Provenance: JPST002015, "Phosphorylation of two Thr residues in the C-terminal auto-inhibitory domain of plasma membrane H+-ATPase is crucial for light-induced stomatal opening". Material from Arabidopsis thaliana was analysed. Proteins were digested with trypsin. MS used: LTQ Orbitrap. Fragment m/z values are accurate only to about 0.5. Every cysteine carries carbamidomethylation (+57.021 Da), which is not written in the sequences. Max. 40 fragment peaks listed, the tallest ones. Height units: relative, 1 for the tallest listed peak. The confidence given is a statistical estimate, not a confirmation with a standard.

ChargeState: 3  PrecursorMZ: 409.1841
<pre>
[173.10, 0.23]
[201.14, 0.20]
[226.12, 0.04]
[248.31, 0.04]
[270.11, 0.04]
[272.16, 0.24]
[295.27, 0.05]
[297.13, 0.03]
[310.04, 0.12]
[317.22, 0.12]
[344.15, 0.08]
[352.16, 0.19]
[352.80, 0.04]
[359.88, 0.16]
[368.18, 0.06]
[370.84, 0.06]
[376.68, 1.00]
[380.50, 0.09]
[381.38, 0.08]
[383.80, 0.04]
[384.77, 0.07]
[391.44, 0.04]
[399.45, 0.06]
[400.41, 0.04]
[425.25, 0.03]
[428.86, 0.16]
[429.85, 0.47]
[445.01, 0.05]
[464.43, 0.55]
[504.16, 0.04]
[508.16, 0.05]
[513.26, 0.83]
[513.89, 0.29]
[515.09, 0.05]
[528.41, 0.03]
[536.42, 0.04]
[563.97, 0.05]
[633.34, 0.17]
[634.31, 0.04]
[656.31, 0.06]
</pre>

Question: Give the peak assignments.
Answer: y2 = 272.16 | y4 = 536.42 | y5 = 633.34 | y5++ = 317.22 | y7++ = 429.85 | y8++ = 513.26 | b2 = 201.14 | b3 = 368.18 | y8-H3PO4++ = 464.43 | b3-H3PO4 = 270.11 | b5-H3PO4++ = 248.31 | b8-H3PO4++ = 428.86 | a2 = 173.10 | precursor-H3PO4+++ = 376.68 | y5 isotope = 634.31

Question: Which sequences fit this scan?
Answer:
#1 SLS(ph)PKPPS(ph)PR, near certain

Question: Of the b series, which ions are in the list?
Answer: b2 and b3.

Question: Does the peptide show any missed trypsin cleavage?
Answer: No.